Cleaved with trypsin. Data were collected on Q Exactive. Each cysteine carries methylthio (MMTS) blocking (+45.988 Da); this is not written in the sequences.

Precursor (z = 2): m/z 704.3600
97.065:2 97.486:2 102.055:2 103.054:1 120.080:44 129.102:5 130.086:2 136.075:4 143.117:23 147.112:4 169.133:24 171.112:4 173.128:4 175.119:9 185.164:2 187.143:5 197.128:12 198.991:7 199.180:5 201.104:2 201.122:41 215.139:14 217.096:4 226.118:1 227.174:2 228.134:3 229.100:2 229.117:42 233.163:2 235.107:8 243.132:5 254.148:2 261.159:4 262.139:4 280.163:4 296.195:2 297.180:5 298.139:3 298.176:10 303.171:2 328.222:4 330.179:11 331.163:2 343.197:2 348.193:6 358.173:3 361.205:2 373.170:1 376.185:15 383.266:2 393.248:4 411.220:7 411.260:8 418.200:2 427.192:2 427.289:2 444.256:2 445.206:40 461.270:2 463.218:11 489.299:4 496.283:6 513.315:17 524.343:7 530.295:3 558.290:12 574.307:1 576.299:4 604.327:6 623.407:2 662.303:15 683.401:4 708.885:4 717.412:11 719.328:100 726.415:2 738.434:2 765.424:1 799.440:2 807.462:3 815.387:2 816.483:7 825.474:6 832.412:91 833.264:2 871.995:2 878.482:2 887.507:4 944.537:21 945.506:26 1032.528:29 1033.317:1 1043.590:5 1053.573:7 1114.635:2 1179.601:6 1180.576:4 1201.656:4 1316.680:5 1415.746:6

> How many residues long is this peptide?
13 amino acid residues.

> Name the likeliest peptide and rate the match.
DLFSILGCPAGLR
ID confidence: very strong, 99%

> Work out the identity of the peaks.
120.080 [Imm-F], 175.119 [y1], 199.180 [internal IL-CO], 201.122 [a2], 217.096 [internal FS-H2O], 226.118 [internal PAG], 227.174 [internal IL], 229.117 [b2], 233.163 [internal LF-CO], 235.107 [internal FS], 261.159 [internal LF], 348.193 [a3], 358.173 [b3-H2O], 376.185 [b3], 445.206 [b4-H2O], 463.218 [b4], 496.283 [y5-NH3], 513.315 [y5], 558.290 [b5-H2O], 576.299 [b5], 662.303 [y6], 719.328 [y7], 815.387 [y8-NH3], 832.412 [y8], 945.506 [y9], 1032.528 [y10], 1179.601 [y11]
Apparently also in the isolation window: GIPVTLIVDSAVGAVIDKVDK [z=3] - 147.112 [y1], 171.112 [b2], 262.139 [y2], 361.205 [y3], 489.299 [y4], 604.327 [y5], 717.412 [y6], 816.483 [y7], 944.537 [y9], 1114.635 [y11]